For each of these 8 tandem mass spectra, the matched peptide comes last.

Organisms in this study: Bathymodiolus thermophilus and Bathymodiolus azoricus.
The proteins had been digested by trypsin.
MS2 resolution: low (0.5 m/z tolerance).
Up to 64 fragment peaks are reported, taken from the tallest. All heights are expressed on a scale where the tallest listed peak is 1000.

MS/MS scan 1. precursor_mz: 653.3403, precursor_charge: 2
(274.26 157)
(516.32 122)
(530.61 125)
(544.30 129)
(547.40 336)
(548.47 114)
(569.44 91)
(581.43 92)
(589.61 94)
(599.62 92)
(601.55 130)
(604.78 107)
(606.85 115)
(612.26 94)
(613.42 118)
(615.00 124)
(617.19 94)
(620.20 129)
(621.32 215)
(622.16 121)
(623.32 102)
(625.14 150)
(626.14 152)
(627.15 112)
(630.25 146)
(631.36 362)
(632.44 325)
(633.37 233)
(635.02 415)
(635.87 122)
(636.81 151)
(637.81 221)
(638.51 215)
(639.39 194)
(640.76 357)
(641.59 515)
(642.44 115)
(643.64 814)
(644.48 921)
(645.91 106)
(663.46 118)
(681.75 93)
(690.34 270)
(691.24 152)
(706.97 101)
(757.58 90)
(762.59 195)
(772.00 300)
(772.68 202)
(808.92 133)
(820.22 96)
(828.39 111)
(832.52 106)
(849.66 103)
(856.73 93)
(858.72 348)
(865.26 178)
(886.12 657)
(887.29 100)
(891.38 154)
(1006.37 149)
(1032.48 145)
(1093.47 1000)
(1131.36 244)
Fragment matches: y2 = 274.26 | y4 = 516.32 | y5 = 663.46 | y6 = 762.59 | y7 = 891.38 | y8 = 1006.37 | y9 = 1093.47 | y9^2 = 547.40 | b5 = 544.30 | b9 = 1032.48 | precursor-H2O^2 = 644.48
Top candidate: LVSDEVM[+15.9949]ELVR, 99%
Mods: oxidation on M7

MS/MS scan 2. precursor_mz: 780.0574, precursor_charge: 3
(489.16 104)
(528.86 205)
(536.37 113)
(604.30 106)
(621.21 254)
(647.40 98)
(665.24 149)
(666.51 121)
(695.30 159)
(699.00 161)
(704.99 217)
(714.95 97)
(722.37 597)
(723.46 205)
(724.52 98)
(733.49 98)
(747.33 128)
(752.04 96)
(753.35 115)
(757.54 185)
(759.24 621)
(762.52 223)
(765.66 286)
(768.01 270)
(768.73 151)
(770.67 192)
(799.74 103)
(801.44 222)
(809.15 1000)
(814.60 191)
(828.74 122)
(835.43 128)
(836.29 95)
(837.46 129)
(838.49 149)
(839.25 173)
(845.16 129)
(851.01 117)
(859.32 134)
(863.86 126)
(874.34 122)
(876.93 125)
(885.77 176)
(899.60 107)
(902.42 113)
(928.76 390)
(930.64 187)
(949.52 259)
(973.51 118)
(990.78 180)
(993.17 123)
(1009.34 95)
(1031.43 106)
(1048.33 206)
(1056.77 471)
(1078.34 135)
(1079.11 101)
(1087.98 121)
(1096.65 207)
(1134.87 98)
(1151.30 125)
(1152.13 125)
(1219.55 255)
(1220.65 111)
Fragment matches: y4 = 536.37 | y5 = 665.24 | y7 = 835.43 | y8 = 949.52 | y12^2 = 666.51 | y14^2 = 765.66 | b5 = 621.21 | b13^2 = 695.30 | b16^2 = 837.46 | b20^2 = 1096.65 | b5-NH3 = 604.30 | y6 or b6 = 722.37 | y15^2 or b15^2 = 809.15
Top candidate: YTENITSPTVGLLNIGEEEMK, 90%
Mods: none

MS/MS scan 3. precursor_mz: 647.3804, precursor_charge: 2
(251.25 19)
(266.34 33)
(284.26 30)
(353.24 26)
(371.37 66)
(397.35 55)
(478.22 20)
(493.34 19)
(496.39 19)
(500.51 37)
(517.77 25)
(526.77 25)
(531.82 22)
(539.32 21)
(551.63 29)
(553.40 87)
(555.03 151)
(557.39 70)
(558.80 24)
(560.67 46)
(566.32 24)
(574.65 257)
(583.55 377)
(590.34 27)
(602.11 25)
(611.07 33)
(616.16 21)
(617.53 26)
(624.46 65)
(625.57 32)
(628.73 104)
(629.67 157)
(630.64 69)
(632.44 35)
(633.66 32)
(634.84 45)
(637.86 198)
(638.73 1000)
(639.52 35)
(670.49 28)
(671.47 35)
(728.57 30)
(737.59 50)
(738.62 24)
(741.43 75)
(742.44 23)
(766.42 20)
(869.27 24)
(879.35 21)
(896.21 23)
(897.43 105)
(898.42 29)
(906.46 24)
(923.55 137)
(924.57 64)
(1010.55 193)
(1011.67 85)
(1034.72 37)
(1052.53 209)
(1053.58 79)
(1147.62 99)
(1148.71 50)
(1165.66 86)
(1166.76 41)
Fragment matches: y2 = 284.26 | y3 = 397.35 | y4 = 496.39 | y5 = 553.40 | y6 = 624.46 | y7 = 737.59 | y9 = 923.55 | y10 = 1052.53 | y11 = 1165.66 | y11^2 = 583.55 | b5 = 557.39 | b6 = 670.49 | b7 = 741.43 | b9 = 897.43 | b10 = 1010.55 | b11 = 1147.62 | y9-NH3 = 906.46 | y10-H2O = 1034.72 | b3-H2O = 353.24 | b5-H2O = 539.32 | b11^2 or y11-H2O^2 = 574.65 | precursor-H2O^2 = 638.73 | y6 M+1 = 625.57 | y7 M+1 = 738.62 | b7 M+1 = 742.44 | b9 M+1 = 898.42 | y9 M+1 = 924.57 | b10 M+1 = 1011.67 | y10 M+1 = 1053.58 | y11 M+1 = 1166.76
Top candidate: KIEGELAGVLHK, 99%
Mods: none

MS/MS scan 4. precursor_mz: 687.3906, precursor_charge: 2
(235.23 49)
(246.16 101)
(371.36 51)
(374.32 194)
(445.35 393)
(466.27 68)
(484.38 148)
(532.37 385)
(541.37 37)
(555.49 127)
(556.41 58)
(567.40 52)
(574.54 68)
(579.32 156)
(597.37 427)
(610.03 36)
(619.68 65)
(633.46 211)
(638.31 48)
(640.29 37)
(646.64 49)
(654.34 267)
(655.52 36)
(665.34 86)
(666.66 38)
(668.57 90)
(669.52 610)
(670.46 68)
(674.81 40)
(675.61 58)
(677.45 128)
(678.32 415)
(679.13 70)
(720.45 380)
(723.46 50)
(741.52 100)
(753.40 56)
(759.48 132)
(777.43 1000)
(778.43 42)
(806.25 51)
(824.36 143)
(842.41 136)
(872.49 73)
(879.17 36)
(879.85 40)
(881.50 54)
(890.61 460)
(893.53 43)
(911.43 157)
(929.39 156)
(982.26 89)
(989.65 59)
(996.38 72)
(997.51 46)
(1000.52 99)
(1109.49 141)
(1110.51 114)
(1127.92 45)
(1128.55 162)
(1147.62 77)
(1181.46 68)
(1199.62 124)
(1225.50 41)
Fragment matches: y2 = 246.16 | y3 = 374.32 | y4 = 445.35 | y5 = 532.37 | y6 = 633.46 | y7 = 720.45 | y8 = 777.43 | y9 = 890.61 | y10 = 989.65 | y12 = 1147.62 | y12^2 = 574.54 | b5 = 484.38 | b6 = 597.37 | b7 = 654.34 | b8 = 741.52 | b9 = 842.41 | b10 = 929.39 | b11 = 1000.52 | b12 = 1128.55 | b13 = 1199.62 | y8-H2O = 759.48 | y9-H2O = 872.49 | b5-H2O = 466.27 | b6-H2O = 579.32 | b8-H2O = 723.46 | b9-H2O = 824.36 | b10-H2O = 911.43 | precursor-H2O^2 = 678.32 | b7 M+1 = 655.52 | y8 M+1 = 778.43
Top candidate: LISAVLGSTSAQAR, 99%
Mods: none

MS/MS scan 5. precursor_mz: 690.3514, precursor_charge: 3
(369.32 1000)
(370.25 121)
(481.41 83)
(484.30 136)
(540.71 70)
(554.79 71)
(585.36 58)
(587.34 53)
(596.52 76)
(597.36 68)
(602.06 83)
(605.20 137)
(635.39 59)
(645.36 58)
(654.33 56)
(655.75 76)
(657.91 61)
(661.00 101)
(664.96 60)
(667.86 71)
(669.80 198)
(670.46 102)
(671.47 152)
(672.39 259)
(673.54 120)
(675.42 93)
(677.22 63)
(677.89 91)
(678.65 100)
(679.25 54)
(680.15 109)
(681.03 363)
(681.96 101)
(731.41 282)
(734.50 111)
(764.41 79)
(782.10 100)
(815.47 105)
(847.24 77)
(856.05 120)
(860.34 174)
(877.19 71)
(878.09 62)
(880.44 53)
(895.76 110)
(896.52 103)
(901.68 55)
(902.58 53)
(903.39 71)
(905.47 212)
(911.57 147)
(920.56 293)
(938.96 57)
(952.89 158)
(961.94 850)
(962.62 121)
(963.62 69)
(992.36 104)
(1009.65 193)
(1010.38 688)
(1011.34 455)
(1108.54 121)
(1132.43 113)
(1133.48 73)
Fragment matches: y6 = 731.41 | y7 = 860.34 | y8^2 = 481.41 | y15^2 = 920.56 | b7 = 880.44 | b8 = 1009.65 | b9 = 1108.54 | b9^2 = 554.79 | b10^2 = 605.20 | b11^2 = 669.80 | b12^2 = 734.50 | b14^2 = 856.05 | b15^2 = 905.47 | b16^2 = 961.94 | y5-NH3 = 585.36 | b5-NH3 = 635.39 | b11-H2O^2 = 661.00
Top candidate: TQFFKDIEVTEEDQVLK, 99%
Mods: none

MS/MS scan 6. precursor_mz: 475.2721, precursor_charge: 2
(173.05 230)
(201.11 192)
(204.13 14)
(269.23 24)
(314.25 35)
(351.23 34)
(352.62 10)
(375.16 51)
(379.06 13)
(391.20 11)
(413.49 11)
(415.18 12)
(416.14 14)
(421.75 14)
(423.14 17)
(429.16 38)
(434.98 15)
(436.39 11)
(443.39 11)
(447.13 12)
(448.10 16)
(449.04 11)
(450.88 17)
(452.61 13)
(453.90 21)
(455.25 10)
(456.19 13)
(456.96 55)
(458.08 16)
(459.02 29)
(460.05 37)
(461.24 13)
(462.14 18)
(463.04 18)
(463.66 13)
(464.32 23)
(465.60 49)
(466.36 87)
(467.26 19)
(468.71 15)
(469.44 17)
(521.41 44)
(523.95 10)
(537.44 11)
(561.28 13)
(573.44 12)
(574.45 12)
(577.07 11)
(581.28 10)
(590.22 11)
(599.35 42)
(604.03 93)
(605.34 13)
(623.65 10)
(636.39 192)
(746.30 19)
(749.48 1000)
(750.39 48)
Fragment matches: y3 = 351.23 | y4 = 464.32 | y5 = 521.41 | y6 = 636.39 | y7 = 749.48 | y7^2 = 375.16 | b2 = 201.11 | b3 = 314.25 | b4 = 429.16 | b6 = 599.35 | a2 = 173.05 | precursor-H2O^2 = 466.36 | y7 M+1 = 750.39
Top candidate: SIIDGLFGK, 99%
Mods: none

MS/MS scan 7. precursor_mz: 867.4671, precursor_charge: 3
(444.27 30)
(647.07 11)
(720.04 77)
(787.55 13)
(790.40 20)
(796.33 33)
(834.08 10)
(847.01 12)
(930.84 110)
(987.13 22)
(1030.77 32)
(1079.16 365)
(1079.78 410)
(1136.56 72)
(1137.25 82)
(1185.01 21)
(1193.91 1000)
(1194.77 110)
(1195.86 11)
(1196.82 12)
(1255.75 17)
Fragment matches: y7 = 787.55 | y16^2 = 930.84 | y17^2 = 987.13 | y19^2 = 1079.16 | y20^2 = 1136.56 | y21^2 = 1193.91 | y21^3 = 796.33 | b4 = 444.27 | y21-H2O^2 = 1185.01
Top candidate: TINDPSILPMLIFDKDQGWGVLK, 90%
Mods: none

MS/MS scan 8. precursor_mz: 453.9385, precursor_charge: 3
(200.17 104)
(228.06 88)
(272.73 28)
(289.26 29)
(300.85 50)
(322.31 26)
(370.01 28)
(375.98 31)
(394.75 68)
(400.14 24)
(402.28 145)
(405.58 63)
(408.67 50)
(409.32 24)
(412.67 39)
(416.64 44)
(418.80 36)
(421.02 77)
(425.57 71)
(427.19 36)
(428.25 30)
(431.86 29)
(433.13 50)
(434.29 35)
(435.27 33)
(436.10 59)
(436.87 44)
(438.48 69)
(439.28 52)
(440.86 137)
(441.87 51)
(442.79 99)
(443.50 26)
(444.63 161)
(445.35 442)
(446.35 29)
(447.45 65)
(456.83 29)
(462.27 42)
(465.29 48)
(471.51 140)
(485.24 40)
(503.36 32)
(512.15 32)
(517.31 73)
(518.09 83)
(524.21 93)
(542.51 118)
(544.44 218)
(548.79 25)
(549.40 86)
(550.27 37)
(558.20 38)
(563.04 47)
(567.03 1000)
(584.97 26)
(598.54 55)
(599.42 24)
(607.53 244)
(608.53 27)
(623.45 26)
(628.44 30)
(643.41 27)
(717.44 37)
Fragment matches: y5 = 544.44 | y6 = 643.41 | y10^2 = 567.03 | b6 = 717.44 | b11^2 = 607.53 | a2 = 200.17 | b8^2 or y8-H2O^2 = 444.63
Top candidate: NLVKDFVANIVK, 99%
Mods: none